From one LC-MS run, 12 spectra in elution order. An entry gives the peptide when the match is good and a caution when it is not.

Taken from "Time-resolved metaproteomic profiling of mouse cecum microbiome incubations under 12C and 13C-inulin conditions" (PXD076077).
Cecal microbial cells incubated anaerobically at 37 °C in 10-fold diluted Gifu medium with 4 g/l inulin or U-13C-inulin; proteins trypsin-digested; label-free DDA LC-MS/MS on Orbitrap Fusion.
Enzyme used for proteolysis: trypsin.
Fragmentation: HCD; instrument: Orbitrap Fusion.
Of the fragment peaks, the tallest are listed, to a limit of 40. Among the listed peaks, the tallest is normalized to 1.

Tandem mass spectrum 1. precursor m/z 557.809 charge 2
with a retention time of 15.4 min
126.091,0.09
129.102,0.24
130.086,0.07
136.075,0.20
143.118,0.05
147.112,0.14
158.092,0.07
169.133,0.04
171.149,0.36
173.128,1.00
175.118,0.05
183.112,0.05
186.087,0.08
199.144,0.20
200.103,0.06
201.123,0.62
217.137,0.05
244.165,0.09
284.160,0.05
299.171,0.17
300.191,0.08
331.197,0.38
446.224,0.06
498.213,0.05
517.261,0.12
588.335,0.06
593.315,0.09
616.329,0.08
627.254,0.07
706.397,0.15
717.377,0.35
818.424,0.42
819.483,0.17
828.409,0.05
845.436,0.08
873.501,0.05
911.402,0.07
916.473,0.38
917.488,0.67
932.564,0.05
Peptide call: unknown

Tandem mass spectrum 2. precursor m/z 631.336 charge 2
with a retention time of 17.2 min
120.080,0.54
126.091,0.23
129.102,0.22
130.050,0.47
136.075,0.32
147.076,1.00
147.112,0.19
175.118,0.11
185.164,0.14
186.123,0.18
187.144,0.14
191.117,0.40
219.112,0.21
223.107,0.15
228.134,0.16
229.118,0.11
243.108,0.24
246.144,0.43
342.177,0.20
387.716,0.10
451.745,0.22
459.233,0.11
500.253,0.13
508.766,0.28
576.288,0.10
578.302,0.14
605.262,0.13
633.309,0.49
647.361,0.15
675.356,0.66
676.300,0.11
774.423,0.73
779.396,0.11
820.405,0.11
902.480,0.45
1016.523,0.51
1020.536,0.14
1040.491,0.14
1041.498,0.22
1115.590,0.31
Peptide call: VPHGGGGIVQNVQ
Est. probability: 90%
Share of listed intensity explained: 57%
Backbone bonds with an ion: 5 of 12
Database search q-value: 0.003
Termini: one end was not made by the enzyme
Residues the ladder does not order: V1-I8
Identified fragments:
147.076  y1
774.423  b9
675.356  b8
1016.523  b11
130.050  y1-NH3
902.480  b10
246.144  y2
1115.590  b12
508.766  b11++
243.108  int(QN)
451.745  b10++
342.177  y3-H2O
228.134  y2-H2O
647.361  a8
500.253  b11-NH3++
229.118  y2-NH3
387.716  b9++

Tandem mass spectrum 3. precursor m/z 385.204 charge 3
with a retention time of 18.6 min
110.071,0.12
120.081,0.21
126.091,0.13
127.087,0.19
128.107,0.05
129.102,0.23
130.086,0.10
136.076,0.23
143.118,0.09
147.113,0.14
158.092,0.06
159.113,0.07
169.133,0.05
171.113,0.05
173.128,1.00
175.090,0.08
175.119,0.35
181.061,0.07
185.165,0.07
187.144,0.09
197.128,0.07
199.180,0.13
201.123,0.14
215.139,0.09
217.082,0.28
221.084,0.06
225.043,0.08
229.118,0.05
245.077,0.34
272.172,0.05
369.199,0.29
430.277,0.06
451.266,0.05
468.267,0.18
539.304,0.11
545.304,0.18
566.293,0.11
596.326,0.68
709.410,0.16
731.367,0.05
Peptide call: SLEDIAGVGHR
Est. probability: 98%
Share of listed intensity explained: 56%
Backbone bonds with an ion: 6 of 10
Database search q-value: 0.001
Termini: one end was not made by the enzyme
Residues the ladder does not order: S1-L2, E3-D4, A6-G7, G9-H10
Identified fragments:
173.128  a2
596.326  y6
175.119  y1
245.077  int(ED)
369.199  y3
217.082  int(ED-CO)
468.267  y4
709.410  y7
201.123  b2
110.071  H immonium
158.092  y1-NH3
229.118  int(DI)

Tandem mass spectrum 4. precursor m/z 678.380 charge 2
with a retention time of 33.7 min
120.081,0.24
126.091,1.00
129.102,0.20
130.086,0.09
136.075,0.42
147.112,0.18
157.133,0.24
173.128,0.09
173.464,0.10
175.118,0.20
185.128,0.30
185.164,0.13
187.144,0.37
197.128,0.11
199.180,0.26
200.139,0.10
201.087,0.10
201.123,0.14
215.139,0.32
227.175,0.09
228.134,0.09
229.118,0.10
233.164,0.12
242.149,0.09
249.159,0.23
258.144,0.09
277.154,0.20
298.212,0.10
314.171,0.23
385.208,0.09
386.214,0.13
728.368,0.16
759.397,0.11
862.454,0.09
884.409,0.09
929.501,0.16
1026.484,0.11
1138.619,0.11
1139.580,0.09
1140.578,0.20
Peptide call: IAELAVVNN[Deamidated]GVQK
Est. probability: 60%
Runners-up: IAELAVVN[Deamidated]NGVQK (prob. 10%); IAELAVVNNGVQ[Deamidated]K (prob. 10%); other (prob. 20%)
Identified fragments for the first candidate:
185.128  b2
157.133  a2
314.171  b3
129.102  y1-H2O
147.112  y1
929.501  y9
759.397  y7
130.086  y1-NH3
258.144  y2-NH3

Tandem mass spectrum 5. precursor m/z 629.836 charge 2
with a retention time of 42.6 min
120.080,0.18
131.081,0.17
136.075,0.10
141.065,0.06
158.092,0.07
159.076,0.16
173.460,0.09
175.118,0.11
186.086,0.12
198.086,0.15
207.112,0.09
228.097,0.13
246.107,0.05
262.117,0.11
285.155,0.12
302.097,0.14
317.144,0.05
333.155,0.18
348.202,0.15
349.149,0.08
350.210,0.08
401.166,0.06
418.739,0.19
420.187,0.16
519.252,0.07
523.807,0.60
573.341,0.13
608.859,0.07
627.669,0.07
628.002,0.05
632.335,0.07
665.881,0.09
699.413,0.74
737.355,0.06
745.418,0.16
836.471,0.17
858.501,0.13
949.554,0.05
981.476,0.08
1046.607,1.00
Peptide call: unidentified

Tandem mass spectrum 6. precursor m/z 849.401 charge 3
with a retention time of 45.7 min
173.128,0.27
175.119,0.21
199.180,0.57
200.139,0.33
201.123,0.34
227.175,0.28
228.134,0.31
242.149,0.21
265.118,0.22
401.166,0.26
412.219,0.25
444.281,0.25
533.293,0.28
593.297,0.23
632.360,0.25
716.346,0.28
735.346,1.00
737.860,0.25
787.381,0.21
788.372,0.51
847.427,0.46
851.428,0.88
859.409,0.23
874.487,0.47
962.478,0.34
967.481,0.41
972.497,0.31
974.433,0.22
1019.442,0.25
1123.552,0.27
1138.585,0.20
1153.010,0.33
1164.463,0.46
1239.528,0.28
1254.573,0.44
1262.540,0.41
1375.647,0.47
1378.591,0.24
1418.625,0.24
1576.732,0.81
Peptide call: KIEDISGFTHGVGWC[Carbamidomethyl]APQQGAC[Carbamidomethyl]K
Est. probability: 55%
Runners-up: EIKDISGFTHGVGWC[Carbamidomethyl]APQQGAC[Carbamidomethyl]K (prob. 15%); EVKD[Methyl]ISGFTHGVGWC[Carbamidomethyl]APQQGAC[Carbamidomethyl]K (prob. 10%); E[Methyl]VKDISGFTHGVGWC[Carbamidomethyl]APQQGAC[Carbamidomethyl]K (prob. 5%)
Identified fragments for the first candidate:
788.372  y7
1262.540  y11
1153.010  y21++
1019.442  y9
1418.625  y13
859.409  y8
593.297  b11++
974.433  y18++

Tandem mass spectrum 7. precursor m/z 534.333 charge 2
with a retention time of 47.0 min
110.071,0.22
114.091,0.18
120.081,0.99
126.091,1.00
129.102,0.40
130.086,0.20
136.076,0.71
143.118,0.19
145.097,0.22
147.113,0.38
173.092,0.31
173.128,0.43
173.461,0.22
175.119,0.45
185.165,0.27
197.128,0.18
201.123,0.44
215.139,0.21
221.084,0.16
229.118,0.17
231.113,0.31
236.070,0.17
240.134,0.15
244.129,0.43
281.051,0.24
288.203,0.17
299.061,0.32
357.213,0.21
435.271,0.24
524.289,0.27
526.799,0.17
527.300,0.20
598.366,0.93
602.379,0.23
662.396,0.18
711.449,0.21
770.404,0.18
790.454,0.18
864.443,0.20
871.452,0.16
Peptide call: IDKIPNIVR
Est. probability: 60%
Runners-up: TAALLPVLNR (prob. 5%); other (prob. 35%)
Identified fragments for the first candidate:
598.366  y5
175.119  y1
201.123  a2
357.213  b3
711.449  y6
229.118  b2

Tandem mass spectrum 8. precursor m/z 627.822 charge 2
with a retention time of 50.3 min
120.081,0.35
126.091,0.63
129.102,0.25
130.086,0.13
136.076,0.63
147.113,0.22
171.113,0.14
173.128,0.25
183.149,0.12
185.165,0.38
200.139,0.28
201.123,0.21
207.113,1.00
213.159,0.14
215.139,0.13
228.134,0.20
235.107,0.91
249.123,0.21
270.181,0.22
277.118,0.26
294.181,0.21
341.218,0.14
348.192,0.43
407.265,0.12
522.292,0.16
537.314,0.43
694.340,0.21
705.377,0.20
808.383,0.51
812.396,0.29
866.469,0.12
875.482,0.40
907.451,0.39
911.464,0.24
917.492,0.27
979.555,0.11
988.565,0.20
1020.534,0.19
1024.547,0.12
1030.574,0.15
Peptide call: AYLVNGN[Deamidated]DIFK
Est. probability: 90%
Runners-up: AYLVN[Deamidated]GNDIFK (prob. 5%)
Share of listed intensity explained: 54%
Backbone bonds with an ion: 8 of 10
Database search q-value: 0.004
Residues the ladder does not order: A1-Y2, G6-N7
Identified fragments for the first candidate:
207.113  a2
235.107  b2
136.076  Y immonium
808.383  y7
348.192  b3
907.451  y8
185.165  int(LV-CO)
120.081  F immonium
129.102  y1-H2O
147.113  y1
294.181  y2
694.340  y6
1020.534  y9
522.292  y4
213.159  int(LV)
130.086  y1-NH3
407.265  y3

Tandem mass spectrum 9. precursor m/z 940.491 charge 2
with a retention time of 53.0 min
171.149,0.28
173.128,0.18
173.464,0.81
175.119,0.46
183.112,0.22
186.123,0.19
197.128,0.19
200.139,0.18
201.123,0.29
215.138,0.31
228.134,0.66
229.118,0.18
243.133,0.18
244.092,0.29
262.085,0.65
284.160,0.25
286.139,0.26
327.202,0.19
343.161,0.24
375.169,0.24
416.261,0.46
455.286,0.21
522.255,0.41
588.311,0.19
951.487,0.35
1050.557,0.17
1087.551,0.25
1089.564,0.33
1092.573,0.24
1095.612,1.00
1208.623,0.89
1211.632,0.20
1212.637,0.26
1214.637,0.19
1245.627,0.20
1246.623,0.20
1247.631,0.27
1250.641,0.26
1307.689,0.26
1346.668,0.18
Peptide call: LNVN[Deamidated]EVGTVTYVGDGIAR at M+2
Est. probability: 70%
Runners-up: LNVNEVGTVTYVGDGIAR at M+3 (prob. 20%)
Identified fragments for the first candidate:
1208.623  y12
228.134  b2
416.261  y4
175.119  y1
951.487  y9
1307.689  y13
286.139  int(EVG)
343.161  int(GDGI)
588.311  y6
327.202  b3
200.139  a2
1050.557  y10

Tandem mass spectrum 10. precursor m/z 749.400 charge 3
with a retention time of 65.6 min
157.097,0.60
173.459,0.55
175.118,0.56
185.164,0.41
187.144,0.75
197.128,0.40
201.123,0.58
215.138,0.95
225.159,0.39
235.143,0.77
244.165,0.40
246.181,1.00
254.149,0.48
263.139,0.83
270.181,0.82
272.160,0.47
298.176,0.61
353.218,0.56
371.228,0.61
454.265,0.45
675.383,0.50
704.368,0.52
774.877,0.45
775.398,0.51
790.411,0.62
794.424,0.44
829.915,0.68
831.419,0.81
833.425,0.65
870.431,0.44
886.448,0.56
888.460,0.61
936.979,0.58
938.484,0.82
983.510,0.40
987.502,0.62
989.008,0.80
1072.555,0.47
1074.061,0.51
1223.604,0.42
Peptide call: VGLTTILTSHSNEVDMADIVK at M+3
Est. probability: 75%
Runners-up: other (prob. 25%)
Identified fragments:
246.181  y2
270.181  b3
829.915  y15++
987.502  y18++
371.228  b4
157.097  b2
936.979  y17++
353.218  b4-H2O
886.448  y16++
775.398  b15-H2O++
254.149  int(GLT-H2O)
1072.555  y20++
272.160  int(GLT)
454.265  b5-H2O

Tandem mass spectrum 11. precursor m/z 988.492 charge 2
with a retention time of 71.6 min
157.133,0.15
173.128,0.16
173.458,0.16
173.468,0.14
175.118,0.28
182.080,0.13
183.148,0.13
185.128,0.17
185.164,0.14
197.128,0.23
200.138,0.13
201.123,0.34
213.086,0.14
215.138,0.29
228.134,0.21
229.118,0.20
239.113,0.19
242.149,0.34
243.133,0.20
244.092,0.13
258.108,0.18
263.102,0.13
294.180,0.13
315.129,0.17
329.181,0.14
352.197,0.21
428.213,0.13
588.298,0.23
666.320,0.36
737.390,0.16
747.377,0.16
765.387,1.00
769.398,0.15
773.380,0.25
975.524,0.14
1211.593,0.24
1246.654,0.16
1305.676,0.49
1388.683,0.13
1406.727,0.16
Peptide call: THLQDAVPLTFGQELSGY
Est. probability: 90%
Share of listed intensity explained: 34%
Backbone bonds with an ion: 6 of 17
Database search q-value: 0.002
Termini: one end was not made by the enzyme
Residues the ladder does not order: T1-H2, Q4-A6, P8-L9, T10-G17
Identified fragments:
765.387  b7
666.320  b6
1211.593  y11
352.197  b3
239.113  b2
315.129  int(QDA)
747.377  b7-H2O
737.390  a7
975.524  b9
428.213  int(LQDA)
182.080  y1

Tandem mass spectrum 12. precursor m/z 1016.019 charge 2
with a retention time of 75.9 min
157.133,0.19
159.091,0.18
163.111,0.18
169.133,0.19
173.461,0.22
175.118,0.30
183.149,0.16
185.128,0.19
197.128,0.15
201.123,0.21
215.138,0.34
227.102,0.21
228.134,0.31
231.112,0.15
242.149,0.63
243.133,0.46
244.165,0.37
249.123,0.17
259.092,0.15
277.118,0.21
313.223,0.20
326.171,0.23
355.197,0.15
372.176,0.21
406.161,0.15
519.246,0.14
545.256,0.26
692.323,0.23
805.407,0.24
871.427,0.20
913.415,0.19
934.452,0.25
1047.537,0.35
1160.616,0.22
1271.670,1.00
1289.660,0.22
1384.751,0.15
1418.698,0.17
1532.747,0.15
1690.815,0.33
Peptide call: ALGVGTNQ[Deamidated]EIIDLFGEEPK
Est. probability: 85%
Runners-up: ALGVGTN[Deamidated]QEIIDLFGEEPK (prob. 10%)
Share of listed intensity explained: 46%
Backbone bonds with an ion: 10 of 18
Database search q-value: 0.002
Residues the ladder does not order: A1-L2, G5-T6, D12-E17, P18-K19
Identified fragments for the first candidate:
242.149  b3
243.133  int(EI)
244.165  y2
1047.537  y9
215.138  int(EI-CO)
1690.815  y15
934.452  y8
1289.660  y11
1160.616  y10
227.102  int(EP)
372.176  int(Q[Deamidated]EI)
157.133  a2
185.128  b2
1418.698  y12
259.092  int(Q[Deamidated]E)
355.197  y3-H2O
1532.747  y13